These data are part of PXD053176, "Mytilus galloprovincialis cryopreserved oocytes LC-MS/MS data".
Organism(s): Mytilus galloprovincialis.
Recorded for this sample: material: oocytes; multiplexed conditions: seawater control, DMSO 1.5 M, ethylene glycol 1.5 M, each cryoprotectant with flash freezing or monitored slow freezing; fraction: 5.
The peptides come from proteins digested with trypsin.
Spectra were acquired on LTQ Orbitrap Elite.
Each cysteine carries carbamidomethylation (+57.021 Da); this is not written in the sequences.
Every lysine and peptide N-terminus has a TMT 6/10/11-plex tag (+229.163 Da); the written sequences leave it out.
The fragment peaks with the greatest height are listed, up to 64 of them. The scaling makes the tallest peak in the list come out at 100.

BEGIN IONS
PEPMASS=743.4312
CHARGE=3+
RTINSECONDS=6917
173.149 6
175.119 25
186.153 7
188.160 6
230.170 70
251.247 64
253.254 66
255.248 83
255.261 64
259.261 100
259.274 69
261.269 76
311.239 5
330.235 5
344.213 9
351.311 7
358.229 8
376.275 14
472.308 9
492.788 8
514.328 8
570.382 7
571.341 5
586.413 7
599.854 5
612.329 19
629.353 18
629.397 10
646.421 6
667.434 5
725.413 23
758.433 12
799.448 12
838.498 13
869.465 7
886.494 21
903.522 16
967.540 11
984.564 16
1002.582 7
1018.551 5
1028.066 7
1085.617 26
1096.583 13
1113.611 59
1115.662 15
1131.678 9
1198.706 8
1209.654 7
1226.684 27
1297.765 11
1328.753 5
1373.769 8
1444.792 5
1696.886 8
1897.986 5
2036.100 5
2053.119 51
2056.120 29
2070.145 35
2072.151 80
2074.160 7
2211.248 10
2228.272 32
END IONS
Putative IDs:
1) QRDLIEELVQENKR (prob. 99%)
Modifications: only the fixed ones | Calculated mass: 2227.2690 Da | Mass error: +1.2 ppm | Backbone bonds with an ion: 11 of 13 | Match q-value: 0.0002 | Observed mass: 2227.272 Da
Annotation: 230.170 tag ion, 1113.611 b7, 2228.272 precursor, 1226.684 b8, 1085.617 a7, 175.119 y1, 725.413 b4-NH3, 886.494 y5-NH3, 612.329 b3-NH3, 629.353 b3, 984.564 b6, 903.522 y5, 1115.662 y7, 838.498 b5-NH3, 1096.583 b7-NH3, 758.433 y4-NH3, 967.540 b6-NH3, 629.397 y3-NH3, 1373.769 y9, 1696.886 b12, 492.788 b6++, 358.229 b1, 514.328 b2, 1002.582 y6, 1209.654 b8-NH3, 646.421 y3, 330.235 a1